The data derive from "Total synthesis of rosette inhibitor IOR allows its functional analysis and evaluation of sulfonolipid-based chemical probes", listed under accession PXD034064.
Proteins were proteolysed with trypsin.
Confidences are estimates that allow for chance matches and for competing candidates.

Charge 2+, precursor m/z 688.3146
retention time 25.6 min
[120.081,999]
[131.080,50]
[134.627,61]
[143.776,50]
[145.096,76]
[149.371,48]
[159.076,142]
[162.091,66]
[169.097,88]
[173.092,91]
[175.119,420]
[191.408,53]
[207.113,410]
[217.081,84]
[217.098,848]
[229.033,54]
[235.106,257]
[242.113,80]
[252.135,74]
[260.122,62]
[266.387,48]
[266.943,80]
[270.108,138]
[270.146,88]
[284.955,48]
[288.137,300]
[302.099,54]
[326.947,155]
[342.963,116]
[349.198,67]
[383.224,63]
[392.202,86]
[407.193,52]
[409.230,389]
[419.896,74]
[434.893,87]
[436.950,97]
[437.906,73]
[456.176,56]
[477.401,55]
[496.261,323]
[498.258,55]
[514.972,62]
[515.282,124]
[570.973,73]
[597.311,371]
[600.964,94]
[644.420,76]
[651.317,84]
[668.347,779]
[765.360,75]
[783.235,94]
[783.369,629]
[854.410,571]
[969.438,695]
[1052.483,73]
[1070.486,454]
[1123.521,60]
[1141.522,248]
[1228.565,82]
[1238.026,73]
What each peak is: {"y1 +R": 175.119, "y3 +PH": 409.230, "y4 +S": 496.261, "y5 +T": 597.311, "y6 +A": 668.347, "y7 +D": 783.369, "y8 +A": 854.410, "y9 +D": 969.438, "y10 +T": 1070.486, "y11 +A": 1141.522, "y12 +S": 1228.565, "b2 +FS": 235.106, "b4 +AT": 407.193, "y3-NH3": 392.202, "y6-NH3": 651.317, "y7-H2O": 765.360, "y10-H2O": 1052.483, "y11-H2O": 1123.521, "b2-H2O": 217.098, "b3-H2O": 288.137, "a2": 207.113, "int. SA-CO": 131.080, "int. AT-CO": 145.096, "int. SA": 159.076, "int. AT": 173.092, "int. TD": 217.081, "int. SAT-H2O": 242.113, "int. SAT": 260.122, "int. DAD": 302.099, "imm F": 120.081}
Putative IDs: {"FSATDADATSPHR": 0.99}
Modifications: none
Chemical formula: C57H86N18O22
Precursor error: -1.3 ppm
Share of listed intensity explained: 79%
Bond coverage: 11 of 12
Protein match: Cadherin (PTSG_06458, F2UFV3)
Location: 1578-1590
Taxon: Salpingoeca rosetta